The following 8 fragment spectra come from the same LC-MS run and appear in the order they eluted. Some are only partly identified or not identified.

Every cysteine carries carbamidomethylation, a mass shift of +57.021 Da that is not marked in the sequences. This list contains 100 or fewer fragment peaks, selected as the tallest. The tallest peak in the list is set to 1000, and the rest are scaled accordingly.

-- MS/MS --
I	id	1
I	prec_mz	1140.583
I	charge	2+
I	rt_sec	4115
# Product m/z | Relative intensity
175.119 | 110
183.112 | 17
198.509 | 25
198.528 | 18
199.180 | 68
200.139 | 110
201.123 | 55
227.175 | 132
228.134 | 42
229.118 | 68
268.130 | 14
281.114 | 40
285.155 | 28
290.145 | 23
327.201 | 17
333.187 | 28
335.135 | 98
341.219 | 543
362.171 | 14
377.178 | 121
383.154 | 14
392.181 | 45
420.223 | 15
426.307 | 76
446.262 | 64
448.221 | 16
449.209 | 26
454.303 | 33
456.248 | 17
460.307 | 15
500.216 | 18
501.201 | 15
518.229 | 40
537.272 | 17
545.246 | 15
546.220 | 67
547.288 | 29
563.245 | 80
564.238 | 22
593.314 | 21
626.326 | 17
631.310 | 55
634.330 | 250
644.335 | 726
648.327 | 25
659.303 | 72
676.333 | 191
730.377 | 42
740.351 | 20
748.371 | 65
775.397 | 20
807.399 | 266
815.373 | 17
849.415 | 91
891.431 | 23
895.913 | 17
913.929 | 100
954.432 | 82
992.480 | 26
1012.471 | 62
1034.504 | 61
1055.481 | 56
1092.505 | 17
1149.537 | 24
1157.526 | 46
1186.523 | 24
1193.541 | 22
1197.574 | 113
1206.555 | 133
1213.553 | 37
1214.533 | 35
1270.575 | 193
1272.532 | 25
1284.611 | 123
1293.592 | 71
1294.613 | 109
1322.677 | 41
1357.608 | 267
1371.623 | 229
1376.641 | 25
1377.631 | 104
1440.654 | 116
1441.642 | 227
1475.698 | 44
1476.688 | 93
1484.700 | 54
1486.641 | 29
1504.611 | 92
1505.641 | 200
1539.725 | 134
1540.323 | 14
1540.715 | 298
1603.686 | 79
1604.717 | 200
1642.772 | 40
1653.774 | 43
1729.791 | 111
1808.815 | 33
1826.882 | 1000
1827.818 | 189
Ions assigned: 175.119 (y1); 333.187 (y3); 537.272 (y5); 634.330 (y6); 748.371 (y7); 849.415 (y8); 1012.471 (y9); 1197.574 (y11); 1284.611 (y12); 1371.623 (y13); 1484.700 (y14); 1642.772 (y16); 1729.791 (y17); 1826.882 (y18); 913.929 (y18(2+)); 227.175 (b2); 341.219 (b3); 454.303 (b4); 730.377 (y7-H2O); 199.180 (a2); 426.307 (a4); 456.248 (int(PSTGL))
Top hit: LLNIPSTGLSSGQYTNPGFASR
How sure: 99%
Elemental formula: C100H158N28O33
Calculated mass: 2279.1546 Da
Explained intensity: 36%
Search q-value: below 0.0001
Probable co-eluting peptide: DLYGNIVM[Oxidation]SGGTTM[Oxidation]YPGLSDR/2 at m/z 1140.02, with 229.118 (b2); 290.145 (y2); 377.178 (y3); 392.181 (b3); 563.245 (b5); 644.335 (y6); 775.397 (b7); 807.399 (y7); 954.432 (y8); 1055.481 (y9); 1213.553 (y11); 1270.575 (y12); 1357.608 (y13)

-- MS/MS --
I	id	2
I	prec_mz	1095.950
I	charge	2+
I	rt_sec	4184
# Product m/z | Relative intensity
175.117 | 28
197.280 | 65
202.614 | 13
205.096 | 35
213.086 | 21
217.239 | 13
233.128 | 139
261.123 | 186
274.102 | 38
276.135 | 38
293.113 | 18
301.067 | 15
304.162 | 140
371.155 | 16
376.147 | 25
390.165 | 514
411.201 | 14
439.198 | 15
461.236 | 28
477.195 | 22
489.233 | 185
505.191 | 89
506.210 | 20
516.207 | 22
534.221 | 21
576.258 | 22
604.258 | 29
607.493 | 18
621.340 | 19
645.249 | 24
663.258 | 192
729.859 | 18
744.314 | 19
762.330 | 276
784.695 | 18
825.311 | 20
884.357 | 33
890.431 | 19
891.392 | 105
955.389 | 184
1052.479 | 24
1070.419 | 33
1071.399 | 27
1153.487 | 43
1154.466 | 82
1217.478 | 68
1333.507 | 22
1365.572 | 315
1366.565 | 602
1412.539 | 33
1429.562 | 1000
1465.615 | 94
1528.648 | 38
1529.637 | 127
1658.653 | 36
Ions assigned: 175.117 (y1); 304.162 (y2); 884.357 (y7); 955.389 (y8); 1070.419 (y9); 1217.478 (y10); 1429.562 (y12); 1528.648 (y13); 274.102 (b3); 371.155 (b4); 534.221 (b5); 663.258 (b6); 762.330 (b7); 1658.653 (b15); 891.392 (y8-CH4SO); 1153.487 (y10-CH4SO); 1365.572 (y12-CH4SO); 1412.539 (y12-NH3); 516.207 (b5-H2O); 645.249 (b6-H2O); 744.314 (b7-H2O); 205.096 (int(GF)); 213.086 (int(DP)); 233.128 (int(PY-CO)); 261.123 (int(PY)); 276.135 (int(AGF)); 293.113 (int(YE)); 376.147 (int(DPY)); 390.165 (int(PYE)); 489.233 (int(PYEV)); 505.191 (int(DPYE))
Top hit: SADPYEVPDFDAGFM[Oxidation]NDER
How sure: 99%
Elemental formula: C94H131N23O36S
Calculated mass: 2189.8848 Da
Explained intensity: 74%
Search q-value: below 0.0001

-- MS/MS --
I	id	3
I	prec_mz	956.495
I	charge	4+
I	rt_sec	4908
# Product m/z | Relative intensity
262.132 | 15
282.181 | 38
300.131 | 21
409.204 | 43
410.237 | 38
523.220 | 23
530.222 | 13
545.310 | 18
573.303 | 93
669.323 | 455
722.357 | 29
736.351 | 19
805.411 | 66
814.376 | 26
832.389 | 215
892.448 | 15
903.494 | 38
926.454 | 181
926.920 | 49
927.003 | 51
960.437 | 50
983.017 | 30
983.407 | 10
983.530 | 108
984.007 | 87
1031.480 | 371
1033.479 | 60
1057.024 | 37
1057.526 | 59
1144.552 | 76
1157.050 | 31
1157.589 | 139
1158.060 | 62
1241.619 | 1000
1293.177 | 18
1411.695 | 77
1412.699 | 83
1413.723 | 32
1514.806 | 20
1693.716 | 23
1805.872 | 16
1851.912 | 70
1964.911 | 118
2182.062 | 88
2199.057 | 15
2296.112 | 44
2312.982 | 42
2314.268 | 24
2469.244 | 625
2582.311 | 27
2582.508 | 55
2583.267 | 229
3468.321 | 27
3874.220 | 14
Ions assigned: 409.204 (y3); 669.323 (y5); 832.389 (y6); 960.437 (y7); 1031.480 (y8); 1144.552 (y9); 1241.619 (y10); 903.494 (b8); 805.411 (b14(2+)); 1851.912 (b16); 926.454 (b16(2+)); 983.017 (b17(2+)); 2199.057 (b19); 2469.244 (b22); 2582.311 (b23); 814.376 (y6-H2O); 983.530 (b9-NH3); 2182.062 (b19-NH3); 2296.112 (b20-NH3); 282.181 (int(PIA)); 410.237 (int(PIAQ)); 523.220 (int(PYFD)); 573.303 (int(PIAQY))
Top hit: KPTVYLSNPTWANHNQIFSNVGLPIAQYPYFDK
How sure: 90%
Elemental formula: C180H260N44O49
Calculated mass: 3821.9206 Da
Explained intensity: 71%
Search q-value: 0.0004

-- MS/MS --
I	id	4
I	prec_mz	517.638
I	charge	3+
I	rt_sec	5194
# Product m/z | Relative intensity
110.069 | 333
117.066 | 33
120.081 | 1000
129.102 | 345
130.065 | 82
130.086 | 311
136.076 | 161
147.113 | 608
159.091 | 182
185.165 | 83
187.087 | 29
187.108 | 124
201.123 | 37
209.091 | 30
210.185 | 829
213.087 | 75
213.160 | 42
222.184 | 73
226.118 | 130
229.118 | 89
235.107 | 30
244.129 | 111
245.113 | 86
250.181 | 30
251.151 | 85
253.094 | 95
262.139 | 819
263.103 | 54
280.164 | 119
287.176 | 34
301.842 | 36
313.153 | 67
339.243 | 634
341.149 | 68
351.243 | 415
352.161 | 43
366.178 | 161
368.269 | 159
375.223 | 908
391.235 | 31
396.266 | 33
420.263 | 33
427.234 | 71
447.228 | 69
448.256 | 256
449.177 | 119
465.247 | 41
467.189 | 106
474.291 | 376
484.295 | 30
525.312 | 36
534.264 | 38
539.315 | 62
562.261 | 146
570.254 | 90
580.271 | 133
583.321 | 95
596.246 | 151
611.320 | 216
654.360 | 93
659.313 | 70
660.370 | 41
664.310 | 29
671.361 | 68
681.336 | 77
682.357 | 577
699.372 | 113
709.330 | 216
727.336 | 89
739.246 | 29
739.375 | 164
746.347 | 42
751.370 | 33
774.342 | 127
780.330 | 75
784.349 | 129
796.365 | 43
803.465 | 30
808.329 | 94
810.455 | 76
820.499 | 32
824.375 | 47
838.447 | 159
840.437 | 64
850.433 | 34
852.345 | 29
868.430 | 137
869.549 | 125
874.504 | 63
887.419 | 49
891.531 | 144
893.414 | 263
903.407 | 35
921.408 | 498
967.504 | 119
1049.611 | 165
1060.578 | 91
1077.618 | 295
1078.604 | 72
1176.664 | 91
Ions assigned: none
Top hit: unassigned

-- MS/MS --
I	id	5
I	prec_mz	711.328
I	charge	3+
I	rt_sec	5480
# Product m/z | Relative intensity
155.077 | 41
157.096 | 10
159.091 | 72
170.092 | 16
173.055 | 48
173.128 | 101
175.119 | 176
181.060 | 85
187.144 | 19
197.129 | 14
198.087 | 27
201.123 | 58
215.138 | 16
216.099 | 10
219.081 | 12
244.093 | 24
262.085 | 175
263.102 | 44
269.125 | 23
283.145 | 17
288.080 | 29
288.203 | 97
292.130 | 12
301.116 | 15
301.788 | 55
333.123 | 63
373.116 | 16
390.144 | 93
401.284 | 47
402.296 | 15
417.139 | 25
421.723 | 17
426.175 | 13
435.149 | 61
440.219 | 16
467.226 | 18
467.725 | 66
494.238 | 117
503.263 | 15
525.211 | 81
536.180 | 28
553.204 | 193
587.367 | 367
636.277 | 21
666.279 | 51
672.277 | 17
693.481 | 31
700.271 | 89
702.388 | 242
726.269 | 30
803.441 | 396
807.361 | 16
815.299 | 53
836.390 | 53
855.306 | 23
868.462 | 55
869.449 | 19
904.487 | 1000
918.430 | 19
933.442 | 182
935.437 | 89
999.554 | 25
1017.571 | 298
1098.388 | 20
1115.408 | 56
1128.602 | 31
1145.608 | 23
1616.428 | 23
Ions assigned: 175.119 (y1); 288.203 (y2); 401.284 (y3); 587.367 (y4); 702.388 (y5); 803.441 (y6); 904.487 (y7); 1017.571 (y8); 262.085 (b2); 333.123 (b3); 390.144 (b4); 553.204 (b5); 700.271 (b6); 815.299 (b7); 1115.408 (b10); 999.554 (y8-H2O); 1128.602 (y9-NH3); 198.087 (b2-CH4SO); 269.125 (b3-CH4SO); 373.116 (b4-NH3); 536.180 (b5-NH3); 636.277 (b6-CH4SO); 855.306 (b8-NH3); 1098.388 (b10-NH3); 525.211 (a5); 672.277 (a6); 173.055 (int(DG)); 187.144 (int(LT-CO)); 197.129 (int(LT-H2O)); 215.138 (int(LT)); 216.099 (int(DQ-CO)); 219.081 (int(M[Oxidation]A)); 244.093 (int(DQ)); 263.102 (int(FD)); 288.080 (int(DGD)); 292.130 (int(AGY)); 301.116 (int(GDQ)); 435.149 (int(FDGD)); 159.091 (W immonium)
Top hit: NM[Oxidation]AGYFDGDQLTTDWLLR
How sure: 99%
Elemental formula: C94H138N24O31S
Calculated mass: 2130.9681 Da
Explained intensity: 76%
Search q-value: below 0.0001

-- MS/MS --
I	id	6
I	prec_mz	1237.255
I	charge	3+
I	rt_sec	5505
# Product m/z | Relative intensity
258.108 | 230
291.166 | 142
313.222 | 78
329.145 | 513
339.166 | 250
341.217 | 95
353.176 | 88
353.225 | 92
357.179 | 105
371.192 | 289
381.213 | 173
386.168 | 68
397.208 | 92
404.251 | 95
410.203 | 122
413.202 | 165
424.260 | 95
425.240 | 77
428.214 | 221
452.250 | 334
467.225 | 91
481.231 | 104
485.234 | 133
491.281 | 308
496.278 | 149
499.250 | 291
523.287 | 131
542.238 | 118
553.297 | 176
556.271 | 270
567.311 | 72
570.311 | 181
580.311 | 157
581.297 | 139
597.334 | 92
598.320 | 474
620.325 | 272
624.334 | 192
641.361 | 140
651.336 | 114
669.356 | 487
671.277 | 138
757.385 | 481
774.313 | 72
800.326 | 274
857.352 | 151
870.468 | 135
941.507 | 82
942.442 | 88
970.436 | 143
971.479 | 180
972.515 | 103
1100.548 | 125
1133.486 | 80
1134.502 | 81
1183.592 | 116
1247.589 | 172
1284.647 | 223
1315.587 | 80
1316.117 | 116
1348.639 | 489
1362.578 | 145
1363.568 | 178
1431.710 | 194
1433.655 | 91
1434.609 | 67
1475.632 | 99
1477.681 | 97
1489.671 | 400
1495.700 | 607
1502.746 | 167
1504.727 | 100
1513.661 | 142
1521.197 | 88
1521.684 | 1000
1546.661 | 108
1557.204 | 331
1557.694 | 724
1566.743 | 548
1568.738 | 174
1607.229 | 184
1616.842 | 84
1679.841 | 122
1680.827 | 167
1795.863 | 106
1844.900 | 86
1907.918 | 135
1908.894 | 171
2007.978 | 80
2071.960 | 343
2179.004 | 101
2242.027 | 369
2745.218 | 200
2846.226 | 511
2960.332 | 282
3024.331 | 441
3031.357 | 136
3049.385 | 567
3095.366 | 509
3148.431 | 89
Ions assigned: 291.166 (y3); 404.251 (y4); 491.281 (y5); 620.325 (y6); 757.385 (y7); 870.468 (y8); 1100.548 (y10); 1247.589 (y11); 1348.639 (y12); 1495.700 (y13); 1566.743 (y14); 1679.841 (y15); 1908.894 (y17); 2071.960 (y18); 1521.197 (y27(2+)); 371.192 (b4); 499.250 (b5); 598.320 (b6); 669.356 (b7); 1183.592 (y11-CH4SO); 1284.647 (y12-CH4SO); 1431.710 (y13-CH4SO); 1502.746 (y14-CH4SO); 1844.900 (y17-CH4SO); 580.311 (b6-H2O); 581.297 (b6-NH3); 641.361 (a7); 329.145 (int(AEQ)); 413.202 (int(PVTD)); 428.214 (int(AEQV)); 467.225 (int(LHES))
Top hit: GIAEQVAPVTDEEEGLYNDIAFTM[Oxidation]ETLHESLGSK
How sure: 99%
Elemental formula: C160H249N39O60S
Calculated mass: 3708.7353 Da
Explained intensity: 38%
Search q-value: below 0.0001

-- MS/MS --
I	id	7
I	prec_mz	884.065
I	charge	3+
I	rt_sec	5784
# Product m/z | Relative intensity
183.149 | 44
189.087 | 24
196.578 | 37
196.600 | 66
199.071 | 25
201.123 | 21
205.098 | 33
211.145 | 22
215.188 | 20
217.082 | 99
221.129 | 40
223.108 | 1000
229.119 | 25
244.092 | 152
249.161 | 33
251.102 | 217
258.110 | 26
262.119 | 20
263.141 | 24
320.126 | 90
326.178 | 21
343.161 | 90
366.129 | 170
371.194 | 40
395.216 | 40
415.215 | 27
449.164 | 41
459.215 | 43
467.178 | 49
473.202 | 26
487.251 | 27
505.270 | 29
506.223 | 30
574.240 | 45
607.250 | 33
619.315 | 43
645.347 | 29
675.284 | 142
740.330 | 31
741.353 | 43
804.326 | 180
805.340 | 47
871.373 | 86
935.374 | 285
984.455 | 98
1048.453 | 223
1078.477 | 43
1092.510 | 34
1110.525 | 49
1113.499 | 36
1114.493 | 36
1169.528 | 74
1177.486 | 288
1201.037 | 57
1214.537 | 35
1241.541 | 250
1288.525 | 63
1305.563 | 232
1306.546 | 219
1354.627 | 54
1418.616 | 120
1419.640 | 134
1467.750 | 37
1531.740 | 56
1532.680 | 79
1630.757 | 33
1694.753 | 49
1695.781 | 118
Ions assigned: 459.215 (y3); 574.240 (y4); 675.284 (y5); 804.326 (y6); 935.374 (y7); 1048.453 (y8); 1177.486 (y9); 1305.563 (y10); 1418.616 (y11); 1531.740 (y12); 1092.510 (y17(2+)); 251.102 (b2); 366.129 (b3); 467.178 (b4); 395.216 (y3-CH4SO); 740.330 (y6-CH4SO); 871.373 (y7-CH4SO); 984.455 (y8-CH4SO); 1113.499 (y9-CH4SO); 1288.525 (y10-NH3); 449.164 (b4-H2O); 1214.537 (b10-H2O); 223.108 (a2); 189.087 (int(DT-CO)); 199.071 (int(DT-H2O)); 201.123 (int(EV-CO)); 217.082 (int(DT)); 229.119 (int(EV)); 244.092 (int(NE)); 258.110 (int(QE)); 262.119 (int(FN)); 263.141 (int(VY)); 343.161 (int(NEV)); 371.194 (int(IQE)); 506.223 (int(NEVY)); 1114.493 (y9-CH4SO iso1)
Top hit: SYDTFNEVYLIQELMETDM[Oxidation]HR
How sure: 99%
Elemental formula: C115H172N28O40S2
Calculated mass: 2649.1727 Da
Explained intensity: 68%
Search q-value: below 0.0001

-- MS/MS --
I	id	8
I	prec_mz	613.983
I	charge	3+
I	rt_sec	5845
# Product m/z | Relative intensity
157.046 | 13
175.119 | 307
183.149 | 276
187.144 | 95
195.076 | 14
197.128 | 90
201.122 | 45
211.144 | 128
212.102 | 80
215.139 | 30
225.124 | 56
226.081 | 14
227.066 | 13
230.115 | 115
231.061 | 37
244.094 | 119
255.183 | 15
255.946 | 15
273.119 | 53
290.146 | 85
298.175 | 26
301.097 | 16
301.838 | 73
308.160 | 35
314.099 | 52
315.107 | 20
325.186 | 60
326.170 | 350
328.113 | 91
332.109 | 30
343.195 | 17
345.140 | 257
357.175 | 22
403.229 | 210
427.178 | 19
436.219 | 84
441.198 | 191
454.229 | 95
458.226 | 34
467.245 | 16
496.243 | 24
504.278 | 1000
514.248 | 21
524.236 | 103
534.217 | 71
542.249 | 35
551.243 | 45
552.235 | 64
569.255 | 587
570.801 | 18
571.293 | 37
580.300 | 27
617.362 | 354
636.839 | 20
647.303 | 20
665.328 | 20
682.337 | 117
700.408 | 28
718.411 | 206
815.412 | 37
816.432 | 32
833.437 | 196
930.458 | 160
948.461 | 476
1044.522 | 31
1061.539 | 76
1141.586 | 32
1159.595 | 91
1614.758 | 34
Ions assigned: 175.119 (y1); 290.146 (y2); 403.229 (y3); 504.278 (y4); 617.362 (y5); 718.411 (y6); 833.437 (y7); 948.461 (y8); 1061.539 (y9); 225.124 (b2); 326.170 (b3); 454.229 (b4); 569.255 (b5); 682.337 (b6); 273.119 (y2-NH3); 930.458 (y8-H2O); 1044.522 (y9-NH3); 570.801 (y10-H2O(2+)); 571.293 (y10-NH3(2+)); 308.160 (b3-H2O); 436.219 (b4-H2O); 551.243 (b5-H2O); 552.235 (b5-NH3); 197.128 (a2); 298.175 (a3); 183.149 (int(LP-CO)); 187.144 (int(LT-CO)); 211.144 (int(LP)); 212.102 (int(TQ-H2O)); 215.139 (int(LT)); 230.115 (int(TQ)); 231.061 (int(DD)); 244.094 (int(QD)); 314.099 (int(DDT-H2O)); 325.186 (int(LTQ-H2O)); 332.109 (int(DDT)); 343.195 (int(LTQ)); 345.140 (int(TQD)); 357.175 (int(QDL)); 441.198 (int(PIDD)); 458.226 (int(LTQD)); 542.249 (int(PIDDT))
Top hit: [Gln->pyro-Glu]-QLTQDLPIDDTLTLDR
How sure: 99%
Elemental formula: C79H130N20O30
Calculated mass: 1838.9262 Da
Explained intensity: 87%
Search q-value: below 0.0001

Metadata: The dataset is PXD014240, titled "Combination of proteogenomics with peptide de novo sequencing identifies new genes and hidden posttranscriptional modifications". The sample derives from Sordaria macrospora. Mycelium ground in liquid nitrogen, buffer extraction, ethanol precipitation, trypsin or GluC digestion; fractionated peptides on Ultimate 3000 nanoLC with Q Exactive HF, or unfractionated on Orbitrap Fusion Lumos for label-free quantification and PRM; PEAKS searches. Sample conditions: strain: R19027 (wild type); genotype: wild type; genome: PRJNA391581; material: mycelium; time: 7 days; medium: BMM liquid medium; method: trypsin digestion, pH 8. Enzymatic digestion was performed using trypsin.